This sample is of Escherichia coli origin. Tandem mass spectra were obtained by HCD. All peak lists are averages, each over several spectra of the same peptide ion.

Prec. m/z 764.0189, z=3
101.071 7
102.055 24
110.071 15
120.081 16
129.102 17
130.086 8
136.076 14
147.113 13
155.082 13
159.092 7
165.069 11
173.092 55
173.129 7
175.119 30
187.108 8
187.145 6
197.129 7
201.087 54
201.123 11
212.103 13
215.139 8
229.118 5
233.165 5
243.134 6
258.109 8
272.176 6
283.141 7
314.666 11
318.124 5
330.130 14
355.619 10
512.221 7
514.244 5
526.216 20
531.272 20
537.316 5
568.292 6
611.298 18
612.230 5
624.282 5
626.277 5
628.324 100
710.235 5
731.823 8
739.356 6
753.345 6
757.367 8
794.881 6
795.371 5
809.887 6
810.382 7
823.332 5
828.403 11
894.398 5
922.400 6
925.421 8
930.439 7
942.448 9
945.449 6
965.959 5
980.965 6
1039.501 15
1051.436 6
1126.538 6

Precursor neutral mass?
2289.035 Da, calculated as (m/z − 1.00728) × 3.

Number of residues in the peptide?
It contains 21 residues.

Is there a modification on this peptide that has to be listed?
Yes. Mods: a potassium ion in place of a proton on D7 and carbamidomethylation on C20.

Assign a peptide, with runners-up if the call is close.
* AEEAGVDLVEISPNAEPPVC(+57.02)R plus a potassium ion in place of a proton (+37.956 Da), site not determined, 0.99

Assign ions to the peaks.
- 102.055: imm. E
- 173.092: a2
- 173.129: int IS-CO
- 175.119: y1
- 197.129: int PV
- 201.087: b2
- 201.123: int IS
- 212.103: int PN
- 215.139: int EI-CO
- 229.118: int VE
- 243.134: int EI
- 258.109: int EAG
- 283.141: int PNA
- 314.666: y5++
- 318.124: y2-NH3
- 330.130: b3
- 514.244: y4-NH3
- 531.272: y4
- 611.298: y5-NH3
- 628.324: y5
- 710.235: b7
- 739.356: y6-H2O
- 757.367: y6
- 823.332: b8
- 828.403: y7
- 894.398: a9
- 922.400: b9
- 925.421: y8-NH3
- 942.448: y8
- 945.449: y17++
- 980.965: y18++
- 1039.501: y9
- 1051.436: b10
- 1126.538: y10

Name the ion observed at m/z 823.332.
The peak at m/z 823.332 is the ion b8, which here means the first 8 residues (AEEAGVDL), charge 1+.